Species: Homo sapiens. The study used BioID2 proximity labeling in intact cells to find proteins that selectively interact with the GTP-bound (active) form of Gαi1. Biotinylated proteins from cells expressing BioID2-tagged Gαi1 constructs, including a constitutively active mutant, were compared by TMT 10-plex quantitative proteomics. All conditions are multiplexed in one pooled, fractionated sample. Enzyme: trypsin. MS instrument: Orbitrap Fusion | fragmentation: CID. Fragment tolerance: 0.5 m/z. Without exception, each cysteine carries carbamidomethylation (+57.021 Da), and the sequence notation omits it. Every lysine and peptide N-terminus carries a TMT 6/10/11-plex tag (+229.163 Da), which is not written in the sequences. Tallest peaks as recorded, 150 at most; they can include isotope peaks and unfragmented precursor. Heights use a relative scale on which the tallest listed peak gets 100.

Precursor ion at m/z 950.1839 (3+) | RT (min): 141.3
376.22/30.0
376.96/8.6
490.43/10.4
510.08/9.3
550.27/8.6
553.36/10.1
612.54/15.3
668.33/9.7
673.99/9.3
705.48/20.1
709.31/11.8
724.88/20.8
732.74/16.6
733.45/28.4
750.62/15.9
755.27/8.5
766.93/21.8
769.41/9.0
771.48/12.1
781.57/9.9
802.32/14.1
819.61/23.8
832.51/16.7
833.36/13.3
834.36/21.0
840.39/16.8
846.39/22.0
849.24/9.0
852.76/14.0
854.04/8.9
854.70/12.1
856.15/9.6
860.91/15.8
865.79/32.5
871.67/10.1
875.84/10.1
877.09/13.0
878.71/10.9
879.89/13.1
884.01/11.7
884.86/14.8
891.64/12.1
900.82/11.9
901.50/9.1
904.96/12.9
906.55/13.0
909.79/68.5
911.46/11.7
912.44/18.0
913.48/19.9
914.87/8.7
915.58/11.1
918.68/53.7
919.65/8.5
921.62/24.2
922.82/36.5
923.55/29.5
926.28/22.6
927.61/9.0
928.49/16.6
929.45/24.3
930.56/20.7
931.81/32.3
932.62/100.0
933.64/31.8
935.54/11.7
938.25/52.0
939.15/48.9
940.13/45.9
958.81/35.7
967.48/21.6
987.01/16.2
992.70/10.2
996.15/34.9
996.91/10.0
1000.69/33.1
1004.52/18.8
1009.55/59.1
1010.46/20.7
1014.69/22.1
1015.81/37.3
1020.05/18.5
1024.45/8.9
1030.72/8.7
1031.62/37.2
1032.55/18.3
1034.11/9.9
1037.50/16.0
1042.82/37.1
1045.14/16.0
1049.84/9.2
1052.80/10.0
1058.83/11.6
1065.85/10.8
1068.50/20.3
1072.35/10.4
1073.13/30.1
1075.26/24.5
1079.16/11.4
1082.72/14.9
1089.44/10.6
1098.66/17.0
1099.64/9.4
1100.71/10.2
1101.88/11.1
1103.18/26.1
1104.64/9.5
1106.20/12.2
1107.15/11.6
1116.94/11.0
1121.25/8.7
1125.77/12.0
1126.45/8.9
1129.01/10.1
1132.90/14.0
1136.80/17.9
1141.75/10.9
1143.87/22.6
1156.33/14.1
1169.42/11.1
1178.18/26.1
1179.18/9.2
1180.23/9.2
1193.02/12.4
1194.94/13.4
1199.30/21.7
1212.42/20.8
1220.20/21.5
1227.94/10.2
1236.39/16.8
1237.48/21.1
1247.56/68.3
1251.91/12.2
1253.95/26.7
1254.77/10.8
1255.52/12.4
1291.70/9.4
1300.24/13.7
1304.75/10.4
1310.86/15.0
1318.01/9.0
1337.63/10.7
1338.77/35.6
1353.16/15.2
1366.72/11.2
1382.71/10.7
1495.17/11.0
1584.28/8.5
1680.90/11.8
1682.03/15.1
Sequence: LFQDLYPFIQGEHVLNSQNK (0.99)
Modifications: only the fixed ones
Theoretical neutral mass: 2847.5325 Da
Protein match: Junctional cadherin 5-associated protein (JCAD, Q9P266)
Observed mass: 2847.530 Da
Order not shown by the fragments: F2-D4, L5-Y6, P7-I9, Q10-E12, S17-N19
Peak labels: y1 376.22 | y4 705.48 | y6 932.62 | y7 1031.62 | y16^2 1058.83 | y19^2 1253.95 | b4 733.45 | b6 1009.55 | b9 1366.72 | b12 1680.90 | b13^2 909.79 | b14^2 958.81 | b15^2 1015.81 | y6-17 915.58 | a9 1338.77 | y2 or b2 490.43 | y18^2 or b18^2 1180.23 | y6+i 933.64 | b6+i 1010.46 | y7+i 1032.55 | b12+i 1682.03